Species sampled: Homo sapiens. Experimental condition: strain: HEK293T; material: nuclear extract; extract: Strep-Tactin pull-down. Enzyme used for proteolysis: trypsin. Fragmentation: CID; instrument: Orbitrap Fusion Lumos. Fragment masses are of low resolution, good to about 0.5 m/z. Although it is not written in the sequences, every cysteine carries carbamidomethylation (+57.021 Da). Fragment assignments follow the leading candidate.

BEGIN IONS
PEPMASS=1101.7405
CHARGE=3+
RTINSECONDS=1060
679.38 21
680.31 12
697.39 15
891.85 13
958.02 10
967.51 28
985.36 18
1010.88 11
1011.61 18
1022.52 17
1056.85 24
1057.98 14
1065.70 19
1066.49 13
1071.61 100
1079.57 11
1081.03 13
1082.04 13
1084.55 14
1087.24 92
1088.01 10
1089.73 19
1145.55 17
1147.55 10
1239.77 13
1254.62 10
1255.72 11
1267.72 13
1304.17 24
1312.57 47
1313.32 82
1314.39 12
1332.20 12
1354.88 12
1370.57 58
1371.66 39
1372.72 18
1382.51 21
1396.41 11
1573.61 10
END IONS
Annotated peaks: 697.39 is y5, 985.36 is y7, 1145.55 is y8, 1370.57 is y10, 1010.88 is y15^2, 1312.57 is y20^2, 679.38 is b5, 1079.57 is b17^2, 1239.77 is b19^2, 958.02 is b15-H2O^2, 1254.62 is a10, 1371.66 is y10 isotope
Leading candidate: TTCCRPSCCVSSCCRPQCCQTTCCR selected as M+1, strong
PTMs: only the fixed ones; Calculated mass: 3301.1983 Da; Backbone bonds with an ion: 7 of 24; Source protein: Keratin-associated protein 4-4 (KRTAP4-4, Q9BYR3)